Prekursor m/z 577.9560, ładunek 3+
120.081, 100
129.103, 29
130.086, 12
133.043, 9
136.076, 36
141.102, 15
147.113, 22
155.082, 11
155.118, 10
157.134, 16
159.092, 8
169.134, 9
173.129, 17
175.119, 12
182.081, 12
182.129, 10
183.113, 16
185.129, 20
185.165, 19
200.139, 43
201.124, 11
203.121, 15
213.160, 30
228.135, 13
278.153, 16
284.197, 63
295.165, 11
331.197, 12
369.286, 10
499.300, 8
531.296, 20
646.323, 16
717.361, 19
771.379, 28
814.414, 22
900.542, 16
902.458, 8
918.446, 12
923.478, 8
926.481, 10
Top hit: SIYHGVNFPADGPVMK, near certain, 99%
Modifications: none | Chemical formula: C79H118N20O22S | Calculated monoisotopic mass: 1730.8450 Da | Mass error: +0.7 ppm | Matched intensity: 50% | Bonds covered: 8 of 15 | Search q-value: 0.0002 | Neutral mass: 1730.846 Da | Stretches of unproven order: S1-I2, Y3-N7, G12-V14
Marked peaks:
  120.081 imm(F)
  129.103 y1-H2O+
  130.086 y1-NH3+
  136.076 imm(Y)
  147.113 y1+
  155.082 internal GP
  173.129 a2+
  183.113 b2-H2O+
  201.124 b2+
  278.153 y2+
  531.296 y5+
  646.323 y6+
  717.361 y7+
  771.379 b7+
  814.414 y8+
  918.446 b8+

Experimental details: Cleavage enzyme: trypsin. What were the spectra measured on? Q Exactive.